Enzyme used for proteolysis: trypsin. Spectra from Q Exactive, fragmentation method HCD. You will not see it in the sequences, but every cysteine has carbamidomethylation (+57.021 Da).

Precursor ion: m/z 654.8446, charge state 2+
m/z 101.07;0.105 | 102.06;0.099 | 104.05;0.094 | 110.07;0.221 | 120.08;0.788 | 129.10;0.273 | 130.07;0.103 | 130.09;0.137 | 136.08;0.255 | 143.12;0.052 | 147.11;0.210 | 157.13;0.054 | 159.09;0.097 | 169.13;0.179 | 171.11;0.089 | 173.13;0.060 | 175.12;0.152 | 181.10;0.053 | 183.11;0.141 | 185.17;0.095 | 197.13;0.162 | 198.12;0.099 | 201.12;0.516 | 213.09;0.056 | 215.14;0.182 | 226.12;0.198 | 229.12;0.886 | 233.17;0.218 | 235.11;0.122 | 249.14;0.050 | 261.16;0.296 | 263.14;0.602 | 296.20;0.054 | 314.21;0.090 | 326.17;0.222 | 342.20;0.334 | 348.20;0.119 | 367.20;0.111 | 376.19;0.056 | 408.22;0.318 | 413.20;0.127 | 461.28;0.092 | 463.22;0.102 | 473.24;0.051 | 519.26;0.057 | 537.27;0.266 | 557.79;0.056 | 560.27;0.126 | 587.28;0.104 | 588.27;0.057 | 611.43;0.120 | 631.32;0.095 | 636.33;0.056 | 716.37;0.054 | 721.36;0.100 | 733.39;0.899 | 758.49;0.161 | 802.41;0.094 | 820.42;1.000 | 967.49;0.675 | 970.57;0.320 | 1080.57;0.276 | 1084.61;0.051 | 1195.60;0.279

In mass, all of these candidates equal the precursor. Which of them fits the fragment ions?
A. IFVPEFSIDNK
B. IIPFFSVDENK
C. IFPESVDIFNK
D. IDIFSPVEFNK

Candidate D.

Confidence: 99%
Peak identities:
  102.06 immonium E
  120.08 immonium F
  129.10 y1-H2O+
  130.09 y1-NH3+
  147.11 y1+
  169.13 int PV-CO
  197.13 int PV
  201.12 a2+
  229.12 b2+
  235.11 int FS
  261.16 y2+
  314.21 a3+
  326.17 int PVE
  342.20 b3+
  367.20 y6++
  376.19 int DIF
  408.22 y3+
  413.20 int SPVE
  463.22 int DIFS
  473.24 int PVEF
  519.26 y4-H2O+
  537.27 y4+
  733.39 y6+
  802.41 y7-H2O+
  820.42 y7+
  967.49 y8+
  1080.57 y9+
  1195.60 y10+